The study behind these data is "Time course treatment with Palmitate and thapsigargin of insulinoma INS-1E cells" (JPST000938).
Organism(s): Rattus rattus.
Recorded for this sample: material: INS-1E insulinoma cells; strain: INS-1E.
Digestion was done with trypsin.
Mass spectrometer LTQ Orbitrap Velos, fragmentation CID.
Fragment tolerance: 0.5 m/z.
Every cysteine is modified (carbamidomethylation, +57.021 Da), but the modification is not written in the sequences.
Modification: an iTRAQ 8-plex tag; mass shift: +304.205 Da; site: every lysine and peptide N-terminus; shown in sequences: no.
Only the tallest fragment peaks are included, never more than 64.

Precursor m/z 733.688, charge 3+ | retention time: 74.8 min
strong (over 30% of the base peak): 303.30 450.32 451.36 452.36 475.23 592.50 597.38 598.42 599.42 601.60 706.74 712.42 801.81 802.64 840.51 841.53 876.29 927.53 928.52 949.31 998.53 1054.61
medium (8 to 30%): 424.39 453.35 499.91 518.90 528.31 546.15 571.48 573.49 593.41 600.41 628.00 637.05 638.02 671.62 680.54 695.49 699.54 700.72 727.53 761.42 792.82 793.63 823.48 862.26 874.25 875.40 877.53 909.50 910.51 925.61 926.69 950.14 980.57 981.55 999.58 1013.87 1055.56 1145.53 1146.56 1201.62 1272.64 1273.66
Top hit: FFQPTEM[Oxidation]ASQDFFQR - high, 99%
Calculated monoisotopic mass: 2198.0409 Da; Share of listed intensity explained: 79%; Neutral mass: 2198.042 Da; Order not shown by the fragments: P4-T5, Q14-R15
Matched peaks: 303.30 (y2) | 424.39 (a1) | 450.32 (y3) | 451.36 (y3 13C) | 452.36 (b1) | 453.35 (b1 13C) | 499.91 (y8++) | 571.48 (a2) | 573.49 (y9++) | 592.50 (b7-H2O++) | 597.38 (y4) | 598.42 (y4 13C) | 599.42 (b2) | 600.41 (b2 13C) | 601.60 (b7++) | 628.00 (b8-H2O++) | 637.05 (b8++) | 671.62 (b9-H2O++) | 680.54 (b9++) | 699.54 (a3) | 712.42 (y5) | 727.53 (b3) | 801.81 (b11++) | 823.48 (y6-NH3) | 840.51 (y6) | 841.53 (y6 13C) | 875.40 (b12++) | 909.50 (y7-H2O) | 910.51 (y7-NH3) | 925.61 (b5) | 926.69 (b5 13C) | 927.53 (y7) | 928.52 (y7 13C) | 949.31 (b13++) | 980.57 (y8-H2O) | 998.53 (y8) | 999.58 (y8 13C) | 1054.61 (b6) | 1055.56 (b6 13C) | 1145.53 (y9) | 1146.56 (y9 13C) | 1201.62 (b7) | 1272.64 (b8) | 1273.66 (b8 13C)